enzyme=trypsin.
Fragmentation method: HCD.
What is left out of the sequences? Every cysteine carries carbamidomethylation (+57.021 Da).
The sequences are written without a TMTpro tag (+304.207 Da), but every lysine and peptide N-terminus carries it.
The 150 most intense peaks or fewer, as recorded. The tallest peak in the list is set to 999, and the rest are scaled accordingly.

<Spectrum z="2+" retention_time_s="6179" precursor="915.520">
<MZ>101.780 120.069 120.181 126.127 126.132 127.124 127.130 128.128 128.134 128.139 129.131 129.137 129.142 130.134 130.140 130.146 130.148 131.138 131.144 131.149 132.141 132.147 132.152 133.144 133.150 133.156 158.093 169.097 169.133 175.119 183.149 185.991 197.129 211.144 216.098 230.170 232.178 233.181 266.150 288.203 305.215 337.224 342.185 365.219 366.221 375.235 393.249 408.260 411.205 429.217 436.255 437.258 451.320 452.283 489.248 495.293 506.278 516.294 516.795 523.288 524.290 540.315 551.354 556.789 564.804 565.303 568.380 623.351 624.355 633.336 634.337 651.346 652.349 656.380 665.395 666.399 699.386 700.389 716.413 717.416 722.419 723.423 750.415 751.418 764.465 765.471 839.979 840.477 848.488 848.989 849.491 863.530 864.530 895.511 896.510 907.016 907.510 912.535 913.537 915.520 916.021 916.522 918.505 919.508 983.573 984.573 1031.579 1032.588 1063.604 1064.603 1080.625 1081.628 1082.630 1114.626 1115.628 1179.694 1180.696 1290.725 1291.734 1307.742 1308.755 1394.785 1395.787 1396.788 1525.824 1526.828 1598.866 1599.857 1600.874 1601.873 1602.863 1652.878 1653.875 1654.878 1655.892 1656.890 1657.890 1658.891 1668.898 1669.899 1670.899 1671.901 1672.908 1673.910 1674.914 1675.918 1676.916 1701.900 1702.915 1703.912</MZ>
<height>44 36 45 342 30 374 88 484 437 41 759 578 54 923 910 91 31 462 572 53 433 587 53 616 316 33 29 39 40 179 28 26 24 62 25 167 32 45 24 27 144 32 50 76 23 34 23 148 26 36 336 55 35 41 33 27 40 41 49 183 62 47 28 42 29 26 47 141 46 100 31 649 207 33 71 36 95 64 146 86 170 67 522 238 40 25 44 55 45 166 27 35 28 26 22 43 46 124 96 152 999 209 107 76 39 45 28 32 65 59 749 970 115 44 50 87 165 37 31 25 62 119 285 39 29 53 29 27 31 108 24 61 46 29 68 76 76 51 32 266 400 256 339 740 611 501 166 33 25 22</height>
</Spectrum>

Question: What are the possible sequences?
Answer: MSQVPAPVPLMSLR (99%)

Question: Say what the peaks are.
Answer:
126.13: reporter ion
126.13: reporter ion
127.12: reporter ion
127.13: reporter ion
128.13: reporter ion
128.13: reporter ion
128.14: reporter ion
129.13: reporter ion
129.14: reporter ion
129.14: reporter ion
130.13: reporter ion
130.14: reporter ion
130.15: reporter ion
130.15: reporter ion
131.14: reporter ion
131.14: reporter ion
131.15: reporter ion
132.14: reporter ion
132.15: reporter ion
132.15: reporter ion
133.14: reporter ion
133.15: reporter ion
133.16: reporter ion
158.09: y1-NH3
169.10: internal PA
169.13: internal VP-CO
175.12: y1
183.15: internal PL-CO
197.13: internal VP
211.14: internal PL
216.10: internal SQ
266.15: internal PAP
288.20: y2
305.22: whole tag
342.19: internal PLM
365.22: internal VPAP
366.22: internal VPAP+i
375.24: y3
408.26: a1
429.22: internal PLMS
436.26: b1
437.26: b1+i
489.25: y4-NH3
495.29: a2
506.28: y4
523.29: b2
524.29: b2+i
623.35: a3
624.36: a3+i
633.34: b3-H2O
634.34: b3-H2O+i
651.35: b3
652.35: b3+i
699.39: y6-NH3
700.39: y6-NH3+i
716.41: y6
717.42: y6+i
722.42: a4
723.42: a4+i
750.42: b4
751.42: b4+i
895.51: y8-NH3
896.51: y8-NH3+i
912.54: y8
913.54: y8+i
915.52: precursor²⁺
918.51: b6
919.51: b6+i
983.57: y9
984.57: y9+i
1063.60: y10-NH3
1064.60: y10-NH3+i
1080.63: y10
1081.63: y10+i
1082.63: y10+2i
1114.63: b8
1115.63: b8+i
1179.69: y11
1290.73: y12-NH3
1291.73: y12-NH3+i
1307.74: y12
1394.79: y13

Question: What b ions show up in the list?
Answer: b1, b2, b3, b4, b6 and b8.